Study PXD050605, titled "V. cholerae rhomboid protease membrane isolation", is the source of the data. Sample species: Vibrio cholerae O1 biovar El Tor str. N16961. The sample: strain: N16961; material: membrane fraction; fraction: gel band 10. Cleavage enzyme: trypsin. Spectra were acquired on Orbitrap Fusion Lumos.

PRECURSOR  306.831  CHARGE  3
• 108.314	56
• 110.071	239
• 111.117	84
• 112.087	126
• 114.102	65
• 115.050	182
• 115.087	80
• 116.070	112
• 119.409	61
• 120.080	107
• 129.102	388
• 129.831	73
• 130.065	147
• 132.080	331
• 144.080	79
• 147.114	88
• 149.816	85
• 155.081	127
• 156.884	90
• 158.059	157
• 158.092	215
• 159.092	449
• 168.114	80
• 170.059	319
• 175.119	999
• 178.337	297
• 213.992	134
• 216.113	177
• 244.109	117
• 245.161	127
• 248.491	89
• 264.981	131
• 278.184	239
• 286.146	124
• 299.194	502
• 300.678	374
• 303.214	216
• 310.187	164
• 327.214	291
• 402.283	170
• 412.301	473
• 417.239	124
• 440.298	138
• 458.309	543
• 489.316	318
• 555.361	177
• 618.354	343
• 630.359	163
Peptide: GGWESVKR, 99%
Molecular formula: C40H63N13O12
Calculated mass: 917.4719 Da
Share of listed intensity explained: 35%
Backbone bonds with an ion: 6 of 7
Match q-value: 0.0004
From protein: Uncharacterized protein (VC_1492, Q9KRZ1)
Location: 954-961
Measured neutral mass: 917.471 Da
Order not shown by the fragments: none
Marked peaks: 112.087 (immonium R-NH3), 115.050 (b2), 158.092 (y1-NH3), 159.092 (immonium W), 175.119 (y1), 245.161 (y4++), 300.678 (y5-H2O++), 303.214 (y2), 402.283 (y3), 489.316 (y4), 618.354 (y5)